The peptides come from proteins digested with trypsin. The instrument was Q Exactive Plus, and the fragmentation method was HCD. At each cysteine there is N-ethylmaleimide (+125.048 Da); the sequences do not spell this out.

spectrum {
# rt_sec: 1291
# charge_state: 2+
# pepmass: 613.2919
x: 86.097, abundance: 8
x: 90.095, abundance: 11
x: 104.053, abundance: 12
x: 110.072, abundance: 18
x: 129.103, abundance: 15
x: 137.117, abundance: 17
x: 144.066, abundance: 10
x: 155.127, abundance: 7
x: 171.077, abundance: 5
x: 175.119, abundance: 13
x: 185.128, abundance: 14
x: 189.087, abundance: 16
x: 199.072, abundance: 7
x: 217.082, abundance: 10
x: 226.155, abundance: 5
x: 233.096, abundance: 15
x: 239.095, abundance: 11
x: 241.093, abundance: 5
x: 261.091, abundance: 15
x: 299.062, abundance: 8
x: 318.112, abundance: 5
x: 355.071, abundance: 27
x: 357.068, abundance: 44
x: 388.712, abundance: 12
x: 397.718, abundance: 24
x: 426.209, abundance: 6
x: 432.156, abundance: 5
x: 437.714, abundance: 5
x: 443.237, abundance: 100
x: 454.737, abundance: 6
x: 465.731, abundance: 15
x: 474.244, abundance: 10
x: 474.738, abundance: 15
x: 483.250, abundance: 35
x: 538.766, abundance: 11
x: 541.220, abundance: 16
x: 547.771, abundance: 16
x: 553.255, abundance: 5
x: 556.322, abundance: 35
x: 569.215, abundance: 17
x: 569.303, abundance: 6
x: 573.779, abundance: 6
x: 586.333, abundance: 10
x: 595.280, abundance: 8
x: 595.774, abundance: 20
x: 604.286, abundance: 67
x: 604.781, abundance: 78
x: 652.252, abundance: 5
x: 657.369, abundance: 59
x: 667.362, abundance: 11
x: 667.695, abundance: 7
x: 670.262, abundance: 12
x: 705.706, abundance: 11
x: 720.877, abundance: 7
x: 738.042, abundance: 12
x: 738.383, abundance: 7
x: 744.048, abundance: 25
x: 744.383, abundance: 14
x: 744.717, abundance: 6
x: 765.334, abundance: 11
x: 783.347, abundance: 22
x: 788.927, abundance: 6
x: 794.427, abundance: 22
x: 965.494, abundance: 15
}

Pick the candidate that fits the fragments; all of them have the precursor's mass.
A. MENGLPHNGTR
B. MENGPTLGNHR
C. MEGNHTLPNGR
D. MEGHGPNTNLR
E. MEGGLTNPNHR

Option C, MEGNHTLPNGR. Matched ions (b and y): 8 for A, 8 for B, 16 for C, 7 for D and 7 for E.

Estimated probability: 99%
Marked peaks:
* 443.24 = y4
* 604.78 = parent-17^2
* 604.29 = parent-18^2
* 657.37 = y6
* 483.25 = y9^2
* 556.32 = y5
* 397.72 = y7^2
* 794.43 = y7
* 783.35 = b7
* 110.07 = imm(H)
* 569.22 = b5
* 541.22 = a5
* 547.77 = y10^2
* 261.09 = b2
* 474.74 = y9-17^2
* 965.49 = y9
* 233.10 = a2
* 175.12 = y1
* 104.05 = imm(M)
* 670.26 = b6
* 388.71 = y7-18^2
* 765.33 = b7-18
* 538.77 = y10-18^2
* 474.24 = y9-18^2
* 86.10 = imm(L/I)
* 454.74 = y8^2
* 426.21 = y4-17
* 652.25 = b6-18
* 432.16 = b4
* 318.11 = b3